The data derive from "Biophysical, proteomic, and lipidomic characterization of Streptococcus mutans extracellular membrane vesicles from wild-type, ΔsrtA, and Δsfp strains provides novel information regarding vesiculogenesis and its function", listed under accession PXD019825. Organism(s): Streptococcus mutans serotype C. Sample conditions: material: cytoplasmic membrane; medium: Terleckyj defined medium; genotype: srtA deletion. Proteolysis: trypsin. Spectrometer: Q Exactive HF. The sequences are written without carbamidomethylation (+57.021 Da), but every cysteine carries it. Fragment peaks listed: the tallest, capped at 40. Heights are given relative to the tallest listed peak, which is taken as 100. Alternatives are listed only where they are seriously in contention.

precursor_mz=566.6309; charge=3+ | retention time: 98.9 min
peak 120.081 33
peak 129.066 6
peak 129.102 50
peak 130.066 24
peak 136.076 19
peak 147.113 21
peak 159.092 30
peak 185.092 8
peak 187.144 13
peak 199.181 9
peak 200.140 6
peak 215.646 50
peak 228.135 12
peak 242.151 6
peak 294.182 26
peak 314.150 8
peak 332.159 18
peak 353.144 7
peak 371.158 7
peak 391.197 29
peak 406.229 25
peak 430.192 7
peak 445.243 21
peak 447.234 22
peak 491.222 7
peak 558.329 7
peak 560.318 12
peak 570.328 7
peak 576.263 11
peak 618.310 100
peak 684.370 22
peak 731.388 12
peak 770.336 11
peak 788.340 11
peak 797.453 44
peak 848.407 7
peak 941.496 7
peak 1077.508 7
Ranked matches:
1. KDADEQTILNYLFK (confidence 0.99)
Modified residues: none
Theoretical neutral mass: 1696.8672 Da
Explained intensity: 39%
Bond coverage: 7 of 13
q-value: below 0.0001
Protein: DNA topoisomerase 4 subunit A (parC, A0AAX1K3Q6)
Residues: 304-317
Species: Streptococcus mutans
Precursor neutral mass: 1696.871 Da
Interpreted peaks:
120.081 F immonium
129.102 y1-H2O
136.076 Y immonium
147.113 y1
294.182 y2
391.197 internal LNY
430.192 b4
570.328 y4
684.370 y5
770.336 b7-H2O
788.340 b7
797.453 y6